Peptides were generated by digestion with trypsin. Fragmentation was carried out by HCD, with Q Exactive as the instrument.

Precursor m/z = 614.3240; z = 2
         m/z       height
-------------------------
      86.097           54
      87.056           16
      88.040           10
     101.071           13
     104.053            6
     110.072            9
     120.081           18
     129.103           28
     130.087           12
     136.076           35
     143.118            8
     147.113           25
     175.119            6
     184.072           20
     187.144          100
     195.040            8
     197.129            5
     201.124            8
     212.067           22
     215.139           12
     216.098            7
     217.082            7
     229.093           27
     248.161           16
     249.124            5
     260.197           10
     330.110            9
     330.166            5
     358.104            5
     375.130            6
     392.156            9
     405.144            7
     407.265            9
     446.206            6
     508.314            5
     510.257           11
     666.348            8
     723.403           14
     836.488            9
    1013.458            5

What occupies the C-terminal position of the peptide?
Lysine, written K.

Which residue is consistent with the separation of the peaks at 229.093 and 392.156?
The step is 163.063; tyrosine (Y) has residue mass 163.063 and matches it.

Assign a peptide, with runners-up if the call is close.
1) NNYLNTTFIK (very strong)

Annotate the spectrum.
mz,ion
147.11,y1
260.20,y2
407.27,y3
508.31,y4
723.40,y6
836.49,y7
229.09,b2
392.16,b3
129.10,y1-H2O
130.09,y1-NH3
212.07,b2-NH3
375.13,b3-NH3
87.06,a1
216.10,int NT
249.12,int TF
86.10,immonium L/I
120.08,immonium F
136.08,immonium Y

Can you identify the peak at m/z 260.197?
At m/z 260.197 the ion is y2, which denotes the last 2 residues (IK), charge 1+.